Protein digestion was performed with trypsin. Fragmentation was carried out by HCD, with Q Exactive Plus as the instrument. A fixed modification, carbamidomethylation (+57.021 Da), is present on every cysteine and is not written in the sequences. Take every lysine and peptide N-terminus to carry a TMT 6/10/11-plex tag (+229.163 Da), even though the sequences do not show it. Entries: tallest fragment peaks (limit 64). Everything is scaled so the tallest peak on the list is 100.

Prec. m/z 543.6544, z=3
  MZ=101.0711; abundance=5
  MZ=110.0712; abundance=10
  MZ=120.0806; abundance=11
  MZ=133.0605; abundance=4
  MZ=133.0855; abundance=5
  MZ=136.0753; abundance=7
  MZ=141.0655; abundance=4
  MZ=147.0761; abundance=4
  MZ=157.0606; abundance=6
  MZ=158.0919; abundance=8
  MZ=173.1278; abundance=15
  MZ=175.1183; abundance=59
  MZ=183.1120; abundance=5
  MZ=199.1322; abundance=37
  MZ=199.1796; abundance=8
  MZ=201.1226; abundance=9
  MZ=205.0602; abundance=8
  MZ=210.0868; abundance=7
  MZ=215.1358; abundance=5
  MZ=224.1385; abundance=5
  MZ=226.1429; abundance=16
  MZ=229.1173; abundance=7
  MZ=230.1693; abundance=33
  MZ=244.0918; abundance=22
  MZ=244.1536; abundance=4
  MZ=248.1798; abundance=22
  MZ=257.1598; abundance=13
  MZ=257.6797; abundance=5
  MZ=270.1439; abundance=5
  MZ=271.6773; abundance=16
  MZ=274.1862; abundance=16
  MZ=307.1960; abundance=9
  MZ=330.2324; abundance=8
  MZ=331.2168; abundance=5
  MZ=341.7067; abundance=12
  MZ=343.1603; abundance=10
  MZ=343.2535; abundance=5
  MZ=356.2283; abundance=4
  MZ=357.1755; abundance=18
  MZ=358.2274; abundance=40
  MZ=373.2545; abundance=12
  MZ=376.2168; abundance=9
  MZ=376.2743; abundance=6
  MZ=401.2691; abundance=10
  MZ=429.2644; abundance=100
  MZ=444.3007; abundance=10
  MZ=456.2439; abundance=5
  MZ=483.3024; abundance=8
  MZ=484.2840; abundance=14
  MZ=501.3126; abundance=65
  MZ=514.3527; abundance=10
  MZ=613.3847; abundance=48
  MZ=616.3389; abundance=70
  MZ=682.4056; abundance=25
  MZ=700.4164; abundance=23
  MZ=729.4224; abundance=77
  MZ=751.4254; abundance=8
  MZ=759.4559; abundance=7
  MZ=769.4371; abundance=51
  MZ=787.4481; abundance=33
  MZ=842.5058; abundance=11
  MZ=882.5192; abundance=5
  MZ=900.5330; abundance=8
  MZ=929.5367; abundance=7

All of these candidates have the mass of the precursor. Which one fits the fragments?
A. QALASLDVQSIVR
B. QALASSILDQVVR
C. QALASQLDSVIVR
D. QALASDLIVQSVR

B. How many b and y ions match? 7 for A, 14 for B, 7 for C and 7 for D.

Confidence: very high, 99%
Assignments: 101.0711 (Imm-Q) | 158.0919 (y1-NH3) | 173.1278 (SI-CO internal) | 175.1183 (y1) | 183.1120 (SI-H2O internal) | 201.1226 (SI internal) | 229.1173 (LD internal) | 230.1693 (intact tag) | 244.0918 (DQ internal) | 257.1598 (y2-NH3) | 274.1862 (y2) | 330.2324 (a1) | 343.1603 (DQV internal) | 356.2283 (y3-NH3) | 357.1755 (LDQ internal) | 358.2274 (b1) | 373.2545 (y3) | 401.2691 (a2) | 429.2644 (b2) | 456.2439 (LDQV internal) | 483.3024 (y4-H2O) | 484.2840 (y4-NH3) | 501.3126 (y4) | 514.3527 (a3) | 613.3847 (b4) | 616.3389 (y5) | 682.4056 (b5-H2O) | 700.4164 (b5) | 729.4224 (y6) | 759.4559 (a6) | 769.4371 (b6-H2O) | 787.4481 (b6) | 842.5058 (y7) | 882.5192 (b7-H2O) | 900.5330 (b7) | 929.5367 (y8)